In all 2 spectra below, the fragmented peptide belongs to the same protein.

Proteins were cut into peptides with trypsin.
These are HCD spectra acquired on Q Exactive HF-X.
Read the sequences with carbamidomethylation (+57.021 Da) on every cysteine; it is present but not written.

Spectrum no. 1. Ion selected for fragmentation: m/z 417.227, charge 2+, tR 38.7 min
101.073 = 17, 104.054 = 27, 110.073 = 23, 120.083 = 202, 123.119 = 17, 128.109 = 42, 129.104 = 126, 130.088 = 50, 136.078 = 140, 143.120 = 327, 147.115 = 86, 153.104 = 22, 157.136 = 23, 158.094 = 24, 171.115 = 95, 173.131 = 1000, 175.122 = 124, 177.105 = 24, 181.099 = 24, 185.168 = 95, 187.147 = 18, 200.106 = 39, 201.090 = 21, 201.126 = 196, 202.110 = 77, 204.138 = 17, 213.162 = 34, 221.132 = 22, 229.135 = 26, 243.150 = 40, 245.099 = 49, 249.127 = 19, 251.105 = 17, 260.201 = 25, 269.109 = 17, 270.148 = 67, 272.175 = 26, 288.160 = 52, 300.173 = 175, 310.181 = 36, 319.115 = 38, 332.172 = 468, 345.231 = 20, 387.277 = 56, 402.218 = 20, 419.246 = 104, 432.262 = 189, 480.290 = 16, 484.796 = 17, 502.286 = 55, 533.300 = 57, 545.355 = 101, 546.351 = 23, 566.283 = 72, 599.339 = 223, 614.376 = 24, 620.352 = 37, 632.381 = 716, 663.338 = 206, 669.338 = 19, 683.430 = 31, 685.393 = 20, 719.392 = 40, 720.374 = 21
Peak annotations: y1+ at 175.122; y2+ at 272.175; y3+ at 419.246; y4+ at 566.283; y5+ at 663.338; y5++ at 332.172; b2+ at 171.115; y1-NH3+ at 158.094; y3-NH3+ at 402.218; y4-CH4SO+ at 502.286; y5-CH4SO+ at 599.339; y5-CH4SO++ at 300.173; b2-H2O+ at 153.104; a2+ at 143.120; immonium M at 104.054; immonium F at 120.083
Top hit: AVPM[+15.9949]FPR [99%]

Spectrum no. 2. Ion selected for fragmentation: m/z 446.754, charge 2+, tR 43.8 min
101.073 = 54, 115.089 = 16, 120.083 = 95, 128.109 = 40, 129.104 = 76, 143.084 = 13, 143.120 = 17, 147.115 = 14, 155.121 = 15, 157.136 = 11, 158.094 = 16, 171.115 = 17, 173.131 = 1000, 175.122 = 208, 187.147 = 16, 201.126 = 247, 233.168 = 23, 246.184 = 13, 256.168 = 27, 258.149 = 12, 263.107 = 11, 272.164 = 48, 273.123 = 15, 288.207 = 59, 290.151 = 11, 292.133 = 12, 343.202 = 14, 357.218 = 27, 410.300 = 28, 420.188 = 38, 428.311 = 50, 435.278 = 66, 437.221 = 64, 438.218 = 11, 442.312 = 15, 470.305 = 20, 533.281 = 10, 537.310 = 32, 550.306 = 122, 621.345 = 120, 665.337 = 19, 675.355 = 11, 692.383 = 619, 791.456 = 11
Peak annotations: y1+ at 175.122; y2+ at 290.151; y3+ at 437.221; y4+ at 550.306; y5+ at 621.345; y6+ at 692.383; y7+ at 791.456; b2+ at 201.126; b3+ at 272.164; b4+ at 343.202; y1-NH3+ at 158.094; y2-NH3+ at 273.123; y4-NH3+ at 533.281; y6-NH3+ at 675.355; a2+ at 173.131; int. AA-CO at 115.089; int. AA at 143.084; int. VA-CO at 143.120; int. VA at 171.115; int. AAI at 256.168; int. FD at 263.107; immonium F at 120.083
Top hit: TVAAIFDR [99%]
Further peaks fit a co-eluting peptide: KLDISNDDFIR/3 at m/z 445.91, with y2+ at 288.207; b3+ at 357.218; y3+ at 435.278; b4+ at 470.305; y5+ at 665.337

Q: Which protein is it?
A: Methionine--tRNA ligase (metS, A0A1D2KGM5, Brochothrix thermosphacta).

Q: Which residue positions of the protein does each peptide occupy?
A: TVAAIFDR (106-113), AVPMFPR (518-524).

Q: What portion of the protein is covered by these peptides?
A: 15 of 664 residues, which is 2%.